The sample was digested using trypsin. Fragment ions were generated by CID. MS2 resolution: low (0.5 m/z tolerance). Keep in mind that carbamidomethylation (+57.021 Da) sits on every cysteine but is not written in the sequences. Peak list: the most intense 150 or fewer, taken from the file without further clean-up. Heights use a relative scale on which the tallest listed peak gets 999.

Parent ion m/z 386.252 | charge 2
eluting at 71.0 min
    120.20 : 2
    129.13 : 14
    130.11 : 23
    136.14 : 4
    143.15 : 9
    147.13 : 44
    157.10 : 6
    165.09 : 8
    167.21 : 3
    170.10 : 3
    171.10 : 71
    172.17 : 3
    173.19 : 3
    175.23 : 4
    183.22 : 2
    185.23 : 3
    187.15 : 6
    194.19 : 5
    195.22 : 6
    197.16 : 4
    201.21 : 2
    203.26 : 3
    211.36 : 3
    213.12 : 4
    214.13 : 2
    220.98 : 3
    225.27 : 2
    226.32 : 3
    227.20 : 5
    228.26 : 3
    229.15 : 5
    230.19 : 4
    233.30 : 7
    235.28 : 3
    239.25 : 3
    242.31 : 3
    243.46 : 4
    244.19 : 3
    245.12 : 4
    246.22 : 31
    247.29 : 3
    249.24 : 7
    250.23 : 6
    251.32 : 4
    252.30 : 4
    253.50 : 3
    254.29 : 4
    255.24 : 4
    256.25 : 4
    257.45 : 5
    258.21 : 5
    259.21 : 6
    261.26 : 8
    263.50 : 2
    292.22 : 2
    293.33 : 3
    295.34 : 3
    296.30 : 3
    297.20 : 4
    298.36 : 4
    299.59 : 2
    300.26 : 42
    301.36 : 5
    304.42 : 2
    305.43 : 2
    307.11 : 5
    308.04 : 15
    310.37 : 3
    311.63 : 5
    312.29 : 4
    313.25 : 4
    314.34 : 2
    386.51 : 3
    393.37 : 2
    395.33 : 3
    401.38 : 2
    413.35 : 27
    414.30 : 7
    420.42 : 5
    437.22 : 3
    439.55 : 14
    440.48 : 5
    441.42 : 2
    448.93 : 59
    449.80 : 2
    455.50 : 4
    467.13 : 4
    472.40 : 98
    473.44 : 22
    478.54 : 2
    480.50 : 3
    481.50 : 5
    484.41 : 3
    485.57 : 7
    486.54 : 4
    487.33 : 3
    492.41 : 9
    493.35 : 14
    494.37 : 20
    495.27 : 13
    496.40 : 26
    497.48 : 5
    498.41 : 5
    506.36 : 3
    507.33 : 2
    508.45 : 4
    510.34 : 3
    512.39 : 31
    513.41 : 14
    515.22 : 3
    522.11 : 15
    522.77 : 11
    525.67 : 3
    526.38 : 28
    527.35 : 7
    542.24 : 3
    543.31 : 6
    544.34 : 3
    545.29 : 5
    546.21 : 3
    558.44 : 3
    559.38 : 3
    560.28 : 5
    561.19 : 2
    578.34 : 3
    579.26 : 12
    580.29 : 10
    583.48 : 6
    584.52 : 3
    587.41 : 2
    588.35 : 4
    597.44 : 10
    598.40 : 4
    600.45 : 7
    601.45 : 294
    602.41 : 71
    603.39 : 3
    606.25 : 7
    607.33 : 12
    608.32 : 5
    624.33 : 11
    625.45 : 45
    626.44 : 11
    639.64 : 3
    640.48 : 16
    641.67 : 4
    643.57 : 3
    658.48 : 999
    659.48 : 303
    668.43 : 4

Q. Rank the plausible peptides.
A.
* IGEILVK [0.99]

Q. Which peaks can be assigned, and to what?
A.
| m/z | ion |
|---|---|
| 658.48 | y6 |
| 659.48 | y6 iso1 |
| 601.45 | y5 |
| 472.40 | y4 |
| 602.41 | y5 iso1 |
| 171.10 | b2 |
| 625.45 | b6 |
| 147.13 | y1 |
| 300.26 | b3 |
| 246.22 | y2 |
| 526.38 | b5 |
| 413.35 | b4 |
| 130.11 | y1-NH3 |
| 473.44 | y4 iso1 |
| 626.44 | b6 iso1 |
| 527.35 | b5 iso1 |
| 414.30 | b4 iso1 |

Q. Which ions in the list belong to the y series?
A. y1, y2, y4, y5 and y6.

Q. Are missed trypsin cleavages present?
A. No missed sites.